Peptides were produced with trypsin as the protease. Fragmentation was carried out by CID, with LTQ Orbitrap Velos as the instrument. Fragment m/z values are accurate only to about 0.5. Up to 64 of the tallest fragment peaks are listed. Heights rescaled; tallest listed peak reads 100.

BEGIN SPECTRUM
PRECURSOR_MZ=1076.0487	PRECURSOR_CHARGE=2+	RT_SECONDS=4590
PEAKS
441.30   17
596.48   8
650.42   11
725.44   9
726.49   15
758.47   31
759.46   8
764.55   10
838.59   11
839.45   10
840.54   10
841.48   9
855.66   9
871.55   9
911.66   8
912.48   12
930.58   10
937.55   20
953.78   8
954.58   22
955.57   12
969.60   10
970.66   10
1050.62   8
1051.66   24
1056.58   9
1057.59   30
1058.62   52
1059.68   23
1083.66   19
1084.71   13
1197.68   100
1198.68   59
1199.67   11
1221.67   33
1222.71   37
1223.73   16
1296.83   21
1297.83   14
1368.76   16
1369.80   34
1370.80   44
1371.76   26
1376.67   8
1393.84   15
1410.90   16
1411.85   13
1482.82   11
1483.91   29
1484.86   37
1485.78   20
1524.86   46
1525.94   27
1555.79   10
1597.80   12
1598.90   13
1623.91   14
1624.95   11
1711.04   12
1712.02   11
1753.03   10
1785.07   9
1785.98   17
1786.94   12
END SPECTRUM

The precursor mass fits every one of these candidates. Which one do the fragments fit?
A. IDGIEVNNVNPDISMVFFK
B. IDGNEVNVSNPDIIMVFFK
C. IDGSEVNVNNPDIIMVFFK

It is A, IDGIEVNNVNPDISMVFFK. Matching the b and y ions to the spectrum gives 14 for A, 4 for B and 3 for C.

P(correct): 0.90
Marked peaks:
ion	m/z
y3	441.30
y6	758.47
y6 13C	759.46
b8-NH3	838.59
y7	871.55
b9-NH3	937.55
b9	954.58
b9 13C	955.57
y8-NH3	969.60
b10-H2O	1050.62
b10-NH3	1051.66
y9	1083.66
y9 13C	1084.71
y10	1197.68
y10 13C	1198.68
y11	1296.83
y11 13C	1297.83
b13-NH3	1376.67
b13	1393.84
y12	1410.90
y12 13C	1411.85
y13	1524.86
y13 13C	1525.94
y14	1623.91
y14 13C	1624.95
b16	1711.04
b16 13C	1712.02
y15	1753.03